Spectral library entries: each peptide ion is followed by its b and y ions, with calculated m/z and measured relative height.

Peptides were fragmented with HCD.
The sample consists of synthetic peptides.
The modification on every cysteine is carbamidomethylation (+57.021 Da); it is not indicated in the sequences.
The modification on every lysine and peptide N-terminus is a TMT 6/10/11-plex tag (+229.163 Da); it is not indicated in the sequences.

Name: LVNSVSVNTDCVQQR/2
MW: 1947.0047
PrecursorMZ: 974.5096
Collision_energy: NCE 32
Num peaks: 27
175.119 330 y1
303.178 70 y2
343.254 949 b1
431.236 90 y3
442.323 599 b2
530.305 60 y4
556.366 330 b3
643.398 410 b4
690.335 999 y5
742.466 400 b5
805.362 110 y6
829.498 290 b6
906.410 90 y7
928.567 210 b7
1020.453 250 y8
1042.609 130 b8
1119.521 130 y9
1143.657 50 b9
1206.553 539 y10
1258.684 390 b10
1305.622 160 y11
1392.654 240 y12
1418.715 110 b11
1506.697 549 y13
1517.783 120 b12
1605.765 390 y14
1645.842 30 b13

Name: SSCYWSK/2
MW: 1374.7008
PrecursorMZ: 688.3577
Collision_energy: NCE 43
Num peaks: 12
317.202 589 b1
376.276 649 y1
404.234 430 b2
463.308 969 y2
564.265 999 b3
649.387 539 y3
727.328 699 b4
812.450 190 y4
913.408 200 b5
972.481 120 y5
1000.440 90 b6
1059.513 80 y6

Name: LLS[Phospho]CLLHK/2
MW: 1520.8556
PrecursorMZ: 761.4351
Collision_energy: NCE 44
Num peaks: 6
343.254 729 b1
376.276 999 y1
456.338 280 b2
513.335 789 y2
626.419 300 y3
739.503 90 y4

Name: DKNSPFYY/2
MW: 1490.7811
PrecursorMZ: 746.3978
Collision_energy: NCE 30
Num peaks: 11
182.081 20 y1
345.145 100 y2
345.197 160 b1
452.269 330 b4^2
500.795 80 b5^2
574.329 999 b6^2
589.266 50 y4
655.861 599 b7^2
702.455 10 b2
816.498 30 b3
903.530 50 b4

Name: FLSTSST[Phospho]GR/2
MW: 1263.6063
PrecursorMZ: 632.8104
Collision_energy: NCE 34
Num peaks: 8
175.119 529 y1
232.140 999 y2
377.239 529 b1
490.323 310 b2
577.355 190 b3
678.402 140 b4
765.434 360 b5
852.466 80 b6

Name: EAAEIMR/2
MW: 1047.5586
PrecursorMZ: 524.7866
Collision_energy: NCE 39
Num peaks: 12
175.119 579 y1
306.159 60 y2
359.213 160 b1
419.243 240 y3
430.250 130 b2
501.287 260 b3
548.286 30 y4
619.323 60 y5
630.330 999 b4
690.360 250 y6
743.414 380 b5
874.454 90 b6